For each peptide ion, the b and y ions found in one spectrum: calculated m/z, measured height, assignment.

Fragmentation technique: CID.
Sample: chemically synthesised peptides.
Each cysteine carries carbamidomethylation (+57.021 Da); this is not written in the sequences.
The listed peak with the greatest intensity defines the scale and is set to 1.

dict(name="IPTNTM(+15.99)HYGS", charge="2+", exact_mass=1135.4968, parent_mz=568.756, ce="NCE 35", ions=[(211.144,0.04,"b2"),(312.192,0.01,"b3"),(326.135,0.06,"y3"),(406.192,0.08,"b7++"),(426.235,0.01,"b4"),(463.194,0.07,"y4"),(487.724,0.21,"b8++"),(512.214,1.00,"y9++"),(516.234,0.22,"b9++"),(527.282,0.06,"b5"),(610.229,0.03,"y5"),(674.318,0.02,"b6"),(711.277,0.04,"y6"),(811.377,0.20,"b7"),(825.320,0.05,"y7"),(926.367,0.12,"y8"),(1023.420,0.06,"y9")])

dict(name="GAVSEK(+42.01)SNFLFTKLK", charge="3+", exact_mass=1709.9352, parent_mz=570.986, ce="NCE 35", ions=[(228.134,0.05,"b3"),(315.166,0.01,"b4"),(375.250,0.01,"y6++"),(549.321,0.03,"y9++"),(614.314,0.01,"b6"),(634.374,0.05,"y10++"),(698.895,0.13,"y11++"),(742.411,1.00,"y12++"),(749.492,0.01,"y6"),(782.922,0.01,"b14++"),(791.946,0.37,"y13++")])

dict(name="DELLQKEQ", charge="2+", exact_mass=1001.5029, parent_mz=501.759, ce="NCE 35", ions=[(147.076,0.06,"y1"),(245.077,0.43,"b2"),(276.119,0.05,"y2"),(323.182,0.02,"y5++"),(358.161,0.64,"b3"),(364.203,0.01,"b6++"),(379.724,0.24,"y6++"),(404.214,0.39,"y3"),(428.724,0.13,"b7++"),(444.245,0.11,"y7++"),(471.245,0.60,"b4"),(532.273,1.00,"y4"),(599.304,0.21,"b5"),(645.357,0.83,"y5"),(727.398,0.09,"b6"),(758.441,0.38,"y6"),(856.441,0.38,"b7")])

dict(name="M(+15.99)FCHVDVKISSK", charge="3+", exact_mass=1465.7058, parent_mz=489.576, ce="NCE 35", ions=[(234.145,0.01,"y2"),(281.682,0.02,"y5++"),(295.111,0.01,"b2"),(321.177,0.04,"y3"),(331.216,1.00,"y6++"),(388.729,0.03,"y7++"),(403.652,0.03,"b6++"),(434.261,0.25,"y4"),(438.263,0.04,"y8++"),(453.186,0.09,"b7++"),(455.142,0.04,"b3"),(506.793,0.05,"y9++"),(517.233,0.01,"b8++"),(562.356,0.08,"y5"),(586.808,0.12,"y10++"),(592.201,0.03,"b4"),(617.291,0.02,"b10++"),(660.342,0.10,"y11++"),(661.424,0.07,"y6"),(691.269,0.04,"b5"),(776.451,0.03,"y7"),(806.296,0.39,"b6"),(905.364,0.03,"b7")])

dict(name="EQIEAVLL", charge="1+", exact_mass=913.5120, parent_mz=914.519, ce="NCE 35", ions=[(371.193,0.03,"b3"),(500.235,0.02,"b4"),(544.334,0.02,"y5"),(571.272,0.09,"b5"),(657.418,0.02,"y6"),(670.341,0.84,"b6"),(783.425,1.00,"b7")])

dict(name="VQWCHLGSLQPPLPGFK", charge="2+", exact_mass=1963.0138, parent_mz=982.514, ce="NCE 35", ions=[(448.255,0.33,"y4"),(484.724,0.01,"b8++"),(627.366,0.06,"y12++"),(658.392,0.05,"y6"),(695.896,0.02,"y13++"),(711.303,0.07,"b5"),(755.445,1.00,"y7"),(758.890,0.02,"b13++"),(775.911,0.04,"y14++"),(807.417,0.03,"b14++"),(824.387,0.26,"b6"),(868.951,0.23,"y15++"),(881.409,0.07,"b7"),(883.504,0.06,"y8"),(909.461,0.07,"b16++"),(932.980,0.03,"y16++"),(968.441,0.04,"b8"),(996.588,0.04,"y9"),(1081.525,0.10,"b9"),(1083.620,0.08,"y10"),(1140.641,0.36,"y11"),(1209.583,0.98,"b10"),(1253.725,0.12,"y12"),(1306.636,0.03,"b11"),(1390.784,0.08,"y13"),(1516.773,0.37,"b13"),(1550.815,0.03,"y14"),(1736.894,0.02,"y15")])

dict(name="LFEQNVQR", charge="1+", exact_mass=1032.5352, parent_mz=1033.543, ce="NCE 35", ions=[(303.178,0.02,"y2"),(390.202,0.03,"b3"),(402.246,0.05,"y3"),(516.289,0.06,"y4"),(518.261,0.04,"b4"),(632.304,0.08,"b5"),(644.347,1.00,"y5"),(731.372,0.20,"b6"),(773.390,0.07,"y6"),(859.431,0.04,"b7"),(920.458,0.06,"y7")])

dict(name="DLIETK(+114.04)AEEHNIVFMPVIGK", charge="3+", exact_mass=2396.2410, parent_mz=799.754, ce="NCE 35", ions=[(229.118,0.04,"b2"),(317.218,0.05,"y3"),(342.202,0.09,"b3"),(396.228,0.01,"y7++"),(443.237,0.02,"b7++"),(471.245,0.06,"b4"),(513.340,0.21,"y5"),(559.326,0.01,"y10++"),(572.293,0.07,"b5"),(627.855,0.06,"y11++"),(640.810,0.11,"b10++"),(644.380,0.19,"y6"),(692.376,0.11,"y12++"),(697.831,0.15,"b11++"),(754.373,0.46,"b12++"),(756.898,0.10,"y13++"),(791.448,0.58,"y7"),(792.416,0.17,"y14++"),(814.430,0.03,"b6"),(877.441,0.14,"b14++"),(885.468,0.04,"b7"),(890.517,1.00,"y8"),(913.485,0.22,"y15++"),(942.962,0.05,"b15++"),(964.009,0.18,"y16++"),(991.488,0.02,"b16++"),(1003.601,0.09,"y9"),(1014.510,0.05,"b8"),(1028.530,0.70,"y17++"),(1041.022,0.03,"b17++"),(1085.072,0.19,"y18++"),(1097.564,0.10,"b18++"),(1117.644,0.05,"y10"),(1126.075,0.02,"b19++"),(1143.553,0.02,"b9"),(1280.612,0.01,"b10")])

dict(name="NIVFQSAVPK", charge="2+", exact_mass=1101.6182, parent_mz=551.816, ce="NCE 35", ions=[(228.134,0.26,"b2"),(244.166,0.42,"y2"),(327.203,0.26,"b3"),(343.234,0.15,"y3"),(414.271,0.03,"y4"),(438.253,0.03,"y8++"),(474.271,0.06,"b4"),(494.795,0.02,"y9++"),(501.303,0.08,"y5"),(602.330,0.04,"b5"),(629.362,0.09,"y6"),(689.362,0.02,"b6"),(760.399,0.13,"b7"),(776.430,0.51,"y7"),(859.467,0.59,"b8"),(875.499,1.00,"y8")])

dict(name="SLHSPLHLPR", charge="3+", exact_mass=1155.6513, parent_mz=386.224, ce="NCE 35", ions=[(175.119,0.09,"y1"),(201.123,0.11,"b2"),(261.661,0.22,"y4++"),(272.172,0.24,"y2"),(318.203,0.04,"y5++"),(338.182,0.11,"b3"),(366.729,0.09,"y6++"),(410.245,0.57,"y7++"),(443.251,0.09,"b8++"),(478.775,1.00,"y8++"),(522.315,0.11,"y4"),(635.399,0.07,"y5"),(732.452,0.07,"y6")])

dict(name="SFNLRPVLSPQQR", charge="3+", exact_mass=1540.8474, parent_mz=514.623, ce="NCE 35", ions=[(235.108,0.08,"b2"),(264.648,0.09,"y4++"),(308.164,0.07,"y5++"),(309.672,0.03,"b5++"),(349.151,0.01,"b3"),(364.706,0.02,"y6++"),(407.732,0.04,"b7++"),(431.236,0.02,"y3"),(462.235,0.01,"b4"),(462.767,0.07,"y8++"),(464.274,0.10,"b8++"),(507.790,0.03,"b9++"),(528.289,0.16,"y4"),(540.817,0.05,"y9++"),(597.359,0.06,"y10++"),(615.321,0.10,"y5"),(618.336,0.04,"b5"),(654.381,1.00,"y11++"),(715.389,0.02,"b6"),(728.405,0.03,"y6"),(814.457,0.02,"b7"),(927.541,0.03,"b8"),(1014.573,0.02,"b9")])

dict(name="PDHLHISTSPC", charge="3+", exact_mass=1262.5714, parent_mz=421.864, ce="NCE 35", ions=[(179.048,0.11,"y1"),(276.101,0.49,"y2"),(400.706,0.01,"b7++"),(401.182,0.10,"y7++"),(451.230,0.02,"b8++"),(494.746,1.00,"b9++"),(543.272,0.15,"b10++")])

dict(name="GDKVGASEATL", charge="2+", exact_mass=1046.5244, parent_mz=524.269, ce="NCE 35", ions=[(173.056,0.05,"b2"),(233.150,0.40,"y2"),(264.642,0.07,"b6++"),(301.151,0.12,"b3"),(304.187,0.14,"y3"),(372.680,0.07,"b8++"),(400.219,0.63,"b4"),(408.198,0.05,"b9++"),(433.229,0.19,"y4"),(438.245,0.16,"y9++"),(457.241,0.23,"b5"),(458.722,1.00,"b10++"),(495.759,0.14,"y10++"),(591.298,0.19,"y6"),(615.310,0.23,"b7"),(648.320,0.67,"y7"),(744.352,0.37,"b8"),(747.388,0.53,"y8"),(815.389,0.84,"b9"),(875.483,0.09,"y9"),(916.437,0.74,"b10")])